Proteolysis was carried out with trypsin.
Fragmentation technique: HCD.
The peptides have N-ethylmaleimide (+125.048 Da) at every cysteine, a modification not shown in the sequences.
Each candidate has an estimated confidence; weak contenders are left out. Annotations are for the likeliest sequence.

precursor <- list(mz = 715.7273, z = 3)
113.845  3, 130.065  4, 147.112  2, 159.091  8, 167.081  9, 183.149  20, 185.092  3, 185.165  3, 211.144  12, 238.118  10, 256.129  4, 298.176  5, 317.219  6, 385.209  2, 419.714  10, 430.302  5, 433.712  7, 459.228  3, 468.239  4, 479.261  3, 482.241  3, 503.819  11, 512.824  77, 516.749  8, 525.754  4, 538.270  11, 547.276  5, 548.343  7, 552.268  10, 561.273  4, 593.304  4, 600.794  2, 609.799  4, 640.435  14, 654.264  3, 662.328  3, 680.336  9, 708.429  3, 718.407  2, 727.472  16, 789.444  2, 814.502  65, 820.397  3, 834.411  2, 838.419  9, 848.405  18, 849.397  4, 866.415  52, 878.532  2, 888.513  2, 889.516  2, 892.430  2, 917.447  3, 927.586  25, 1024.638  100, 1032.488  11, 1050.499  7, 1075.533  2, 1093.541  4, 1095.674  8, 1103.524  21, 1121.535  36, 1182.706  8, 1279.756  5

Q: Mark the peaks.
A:
147.112	y1+
159.091	W immonium
167.081	int PS-H2O
183.149	int PL-CO
185.092	int PS
185.165	a2+
211.144	int PL
238.118	int PSA-H2O
256.129	int PSA
298.176	int PLS
317.219	y3+
385.209	int PLSS
430.302	y4+
433.712	b7++
479.261	b4+
482.241	b8++
503.819	y10-H2O++
512.824	y10++
516.749	b9-H2O++
525.754	b9++
548.343	y11++
552.268	b10-H2O++
561.273	b10++
593.304	b5+
600.794	b11-H2O++
609.799	b11++
640.435	y6+
662.328	b6-H2O+
680.336	b6+
727.472	y7+
814.502	y8+
838.419	a7+
848.405	b7-H2O+
849.397	b7-NH3+
866.415	b7+
927.586	y9+
1024.638	y10+
1032.488	b9-H2O+
1050.499	b9+
1093.541	a10+
1095.674	y11+
1103.524	b10-H2O+
1121.535	b10+
1182.706	y12+
1279.756	y13+

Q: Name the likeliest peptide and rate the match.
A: LVEHNSWPSAPLSSPIIGLK
Confidence: very high, 99%

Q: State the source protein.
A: Saccharopine dehydrogenase [NAD(+), L-lysine-forming] (RHTO0S_08e01002g, A0A061B1M7, Rhodotorula toruloides), residues 58 to 77 (not unique: other genes encoding it, 2).

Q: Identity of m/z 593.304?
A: m/z 593.304 is b5+: the first 5 residues (LVEHN), charge 1+.

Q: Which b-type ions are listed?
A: b4, b5, b6, b7, b8, b9, b10 and b11.